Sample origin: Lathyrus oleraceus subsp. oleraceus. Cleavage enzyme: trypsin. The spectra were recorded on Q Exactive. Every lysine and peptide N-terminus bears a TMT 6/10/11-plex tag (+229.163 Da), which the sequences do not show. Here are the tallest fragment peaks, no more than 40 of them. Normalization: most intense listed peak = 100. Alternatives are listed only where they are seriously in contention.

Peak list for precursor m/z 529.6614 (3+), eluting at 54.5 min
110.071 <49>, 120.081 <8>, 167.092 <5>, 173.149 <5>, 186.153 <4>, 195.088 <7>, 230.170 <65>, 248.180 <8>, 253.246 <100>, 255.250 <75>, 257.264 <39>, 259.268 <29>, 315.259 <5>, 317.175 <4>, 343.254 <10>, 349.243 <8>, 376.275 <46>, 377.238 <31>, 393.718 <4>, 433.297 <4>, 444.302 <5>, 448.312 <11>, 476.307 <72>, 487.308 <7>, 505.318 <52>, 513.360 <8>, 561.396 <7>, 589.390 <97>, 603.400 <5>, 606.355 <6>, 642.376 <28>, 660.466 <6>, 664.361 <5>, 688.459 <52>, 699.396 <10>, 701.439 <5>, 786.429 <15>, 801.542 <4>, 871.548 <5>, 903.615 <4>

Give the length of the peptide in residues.
The peptide has 10 residues.

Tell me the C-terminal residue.
Lysine (K)

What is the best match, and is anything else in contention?
FVLVISGHEK
Probability correct: 99%

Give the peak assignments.
y1 at 376.275; y2 at 505.318; y3 at 642.376; y4 at 699.396; y5 at 786.429; y5++ at 393.718; b1 at 377.238; b2 at 476.307; b3 at 589.390; b4 at 688.459; b5 at 801.542; b9++ at 606.355; y2-H2O at 487.308; a1 at 349.243; a2 at 448.312; a3 at 561.396; a4 at 660.466; int GH-CO at 167.092; int GH at 195.088; immonium H at 110.071; immonium F at 120.081; whole tag at 230.170